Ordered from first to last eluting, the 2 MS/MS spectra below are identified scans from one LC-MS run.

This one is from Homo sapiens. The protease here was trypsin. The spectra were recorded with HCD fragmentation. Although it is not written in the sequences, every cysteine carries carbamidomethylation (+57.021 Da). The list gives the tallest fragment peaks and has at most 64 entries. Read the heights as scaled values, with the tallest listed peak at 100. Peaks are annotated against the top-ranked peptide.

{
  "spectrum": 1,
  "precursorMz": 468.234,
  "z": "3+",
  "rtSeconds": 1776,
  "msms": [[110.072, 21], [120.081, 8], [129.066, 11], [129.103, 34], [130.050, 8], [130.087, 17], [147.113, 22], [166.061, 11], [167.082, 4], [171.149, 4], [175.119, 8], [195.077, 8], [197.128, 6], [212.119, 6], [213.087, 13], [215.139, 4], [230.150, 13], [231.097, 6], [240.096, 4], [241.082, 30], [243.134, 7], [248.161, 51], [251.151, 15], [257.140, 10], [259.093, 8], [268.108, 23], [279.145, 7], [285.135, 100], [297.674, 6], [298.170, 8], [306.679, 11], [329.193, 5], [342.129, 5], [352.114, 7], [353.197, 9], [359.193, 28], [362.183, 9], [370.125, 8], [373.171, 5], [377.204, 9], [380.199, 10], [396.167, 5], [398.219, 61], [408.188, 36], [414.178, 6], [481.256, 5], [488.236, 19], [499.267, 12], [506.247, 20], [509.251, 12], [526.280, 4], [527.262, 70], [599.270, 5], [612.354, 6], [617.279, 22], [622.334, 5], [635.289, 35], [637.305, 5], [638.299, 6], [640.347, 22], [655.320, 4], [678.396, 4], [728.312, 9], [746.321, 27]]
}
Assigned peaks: {"147.11": "y1 +K", "248.16": "y2 +T", "377.20": "y3 +E", "506.25": "y4 +E", "635.29": "y5 +E", "285.14": "b2 +FH", "398.22": "b3 +L", "527.26": "b4 +E", "640.35": "b5 +I", "129.10": "y1-H2O", "130.09": "y1-NH3", "230.15": "y2-H2O", "359.19": "y3-H2O", "488.24": "y4-H2O", "617.28": "y5-H2O", "746.32": "y6-NH3", "373.17": "y6-H2O²⁺", "509.25": "b4-H2O", "622.33": "b5-H2O", "257.14": "a2", "499.27": "a4", "612.35": "a5", "213.09": "internal-ET-H2O", "215.14": "internal-LE-CO", "231.10": "internal-ET", "241.08": "internal-EE-H2O", "243.13": "internal-LE", "251.15": "internal-HL", "259.09": "internal-EE", "110.07": "immonium H", "120.08": "immonium F"}
Leading candidate: FHLEIQEEETK
Conf.: 99%
Modified residues: none | Calculated mass: 1401.6776 Da | Backbone bonds with an ion: 9 of 10

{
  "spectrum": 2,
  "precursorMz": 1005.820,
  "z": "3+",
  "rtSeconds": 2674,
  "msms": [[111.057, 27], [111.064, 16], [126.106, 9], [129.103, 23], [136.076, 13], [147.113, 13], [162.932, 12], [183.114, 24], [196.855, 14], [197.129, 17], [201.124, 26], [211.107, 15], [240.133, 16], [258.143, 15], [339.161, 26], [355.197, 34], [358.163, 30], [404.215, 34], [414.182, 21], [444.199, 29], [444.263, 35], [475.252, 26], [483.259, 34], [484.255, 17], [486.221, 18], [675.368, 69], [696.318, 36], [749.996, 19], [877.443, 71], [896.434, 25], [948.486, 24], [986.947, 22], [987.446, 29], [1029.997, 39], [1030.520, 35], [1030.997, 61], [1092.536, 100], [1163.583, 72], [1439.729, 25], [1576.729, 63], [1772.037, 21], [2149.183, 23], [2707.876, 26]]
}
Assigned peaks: {"147.11": "y1 +K", "404.22": "y4 +GAE", "475.25": "y5 +A", "675.37": "y7 +SL", "877.44": "y9 +AM", "948.49": "y10 +A", "1092.54": "y12 +SG", "1163.58": "y13 +A", "1576.73": "y17", "1030.00": "y21²⁺", "358.16": "b3 +EVE", "129.10": "y1-H2O", "258.14": "y2-H2O", "211.11": "b2-H2O", "696.32": "b6-H2O", "201.12": "a2", "355.20": "internal-PEK", "414.18": "internal-PMNA", "483.26": "internal-PEKQ", "486.22": "internal-ELNE"}
Leading candidate: EVELNELEPEKQPMNAASGAAMSLAGAEK via the M+1 peak
Conf.: 90%
Modified residues: none | Calculated mass: 3013.4373 Da | Backbone bonds with an ion: 11 of 28